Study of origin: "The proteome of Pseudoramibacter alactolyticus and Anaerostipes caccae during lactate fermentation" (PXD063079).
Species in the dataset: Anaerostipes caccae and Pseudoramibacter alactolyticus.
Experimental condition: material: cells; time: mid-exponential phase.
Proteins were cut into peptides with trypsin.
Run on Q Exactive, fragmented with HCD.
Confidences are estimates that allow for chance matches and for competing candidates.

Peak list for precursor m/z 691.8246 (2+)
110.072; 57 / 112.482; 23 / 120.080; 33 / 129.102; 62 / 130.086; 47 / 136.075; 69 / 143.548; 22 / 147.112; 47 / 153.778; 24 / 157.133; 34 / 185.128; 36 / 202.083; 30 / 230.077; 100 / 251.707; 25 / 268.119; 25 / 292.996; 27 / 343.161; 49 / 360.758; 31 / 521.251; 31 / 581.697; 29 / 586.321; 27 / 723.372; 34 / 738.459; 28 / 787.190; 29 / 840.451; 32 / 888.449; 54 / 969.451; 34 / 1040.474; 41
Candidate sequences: {"NDLAMDHYYLK": "99%"}
PTMs: none
Chemical formula: C62H91N15O19S
Error: +0.7 ppm
Explained intensity: 62%
Backbone bonds with an ion: 6 of 10
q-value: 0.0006
Protein: Aldose 1-epimerase (HMP0721_0098, E6MDL6)
Position in protein: 152-162
Organism: Pseudoramibacter alactolyticus
Observed mass: 1381.635 Da
Residues whose order the peaks leave open: N1-D2, M5-D6, Y8-L10
Annotation:
- imm H, 110.072
- y1-H2O, 129.102
- y1-NH3, 130.086
- imm Y, 136.075
- y1, 147.112
- internal LA-CO, 157.133
- internal LA, 185.128
- a2, 202.083
- b2, 230.077
- b3, 343.161
- y4, 586.321
- y5, 723.372
- y7, 969.451
- y8, 1040.474